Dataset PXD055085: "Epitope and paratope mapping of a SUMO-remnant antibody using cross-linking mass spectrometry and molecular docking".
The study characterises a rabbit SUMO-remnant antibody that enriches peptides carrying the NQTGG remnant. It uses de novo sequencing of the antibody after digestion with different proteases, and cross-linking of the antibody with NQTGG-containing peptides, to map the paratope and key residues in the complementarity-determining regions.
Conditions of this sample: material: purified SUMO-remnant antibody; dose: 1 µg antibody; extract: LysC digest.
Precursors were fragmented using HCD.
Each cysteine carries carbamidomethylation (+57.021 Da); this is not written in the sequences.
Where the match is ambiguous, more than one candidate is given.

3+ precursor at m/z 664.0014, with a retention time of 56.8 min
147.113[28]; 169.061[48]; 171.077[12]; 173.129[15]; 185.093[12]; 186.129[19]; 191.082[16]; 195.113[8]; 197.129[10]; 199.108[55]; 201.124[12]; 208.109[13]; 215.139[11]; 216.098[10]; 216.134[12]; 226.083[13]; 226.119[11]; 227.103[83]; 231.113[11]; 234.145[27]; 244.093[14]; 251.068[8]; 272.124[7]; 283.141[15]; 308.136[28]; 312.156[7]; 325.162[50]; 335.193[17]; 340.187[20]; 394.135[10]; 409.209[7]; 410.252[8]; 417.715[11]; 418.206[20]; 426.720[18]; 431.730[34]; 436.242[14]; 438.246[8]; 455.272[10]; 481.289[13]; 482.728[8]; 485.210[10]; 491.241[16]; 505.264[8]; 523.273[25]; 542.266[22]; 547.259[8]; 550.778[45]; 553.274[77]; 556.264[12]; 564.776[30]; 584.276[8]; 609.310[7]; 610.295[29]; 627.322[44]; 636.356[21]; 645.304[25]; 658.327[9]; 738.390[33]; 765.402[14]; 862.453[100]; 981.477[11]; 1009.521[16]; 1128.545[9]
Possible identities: unknown
Neutral mass: 1988.982 Da